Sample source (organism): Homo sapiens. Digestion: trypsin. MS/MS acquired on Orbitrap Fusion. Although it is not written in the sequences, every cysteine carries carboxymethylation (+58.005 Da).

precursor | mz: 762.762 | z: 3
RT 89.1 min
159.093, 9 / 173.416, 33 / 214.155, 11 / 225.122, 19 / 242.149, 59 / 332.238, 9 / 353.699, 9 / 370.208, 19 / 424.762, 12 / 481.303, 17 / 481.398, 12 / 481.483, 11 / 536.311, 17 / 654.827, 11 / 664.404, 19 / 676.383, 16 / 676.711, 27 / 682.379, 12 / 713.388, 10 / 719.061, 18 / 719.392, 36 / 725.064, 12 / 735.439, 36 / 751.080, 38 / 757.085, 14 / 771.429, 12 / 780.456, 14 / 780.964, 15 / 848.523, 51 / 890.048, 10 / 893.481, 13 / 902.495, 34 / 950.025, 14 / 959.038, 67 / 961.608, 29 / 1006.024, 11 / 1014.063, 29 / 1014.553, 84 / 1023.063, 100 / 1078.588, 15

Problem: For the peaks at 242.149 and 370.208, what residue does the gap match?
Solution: gap=128.059; residue=glutamine (Q); residue mass=128.059

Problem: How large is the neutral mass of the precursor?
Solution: 2285.264 Da, from (m/z − 1.00728) × 3.

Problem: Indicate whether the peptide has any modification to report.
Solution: No, there is none to report.

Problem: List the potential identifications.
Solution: {"LQQLEDKLNNELLAKFLEK": "99%"}

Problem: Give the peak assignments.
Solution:
536.311	y4+
664.404	y5+
735.439	y6+
848.523	y7+
424.762	y7++
961.608	y8+
481.303	y8++
780.456	y13++
902.495	y15++
959.038	y16++
1023.063	y17++
682.379	y17+++
725.064	y18+++
242.149	b2+
370.208	b3+
893.481	y15-H2O++
950.025	y16-H2O++
1014.063	y17-H2O++
1014.553	y17-NH3++
1078.588	y18-NH3++
225.122	b2-NH3+
654.827	b11-NH3++
214.155	a2+
757.085	prec-NH3+++
780.964	y13++ isotope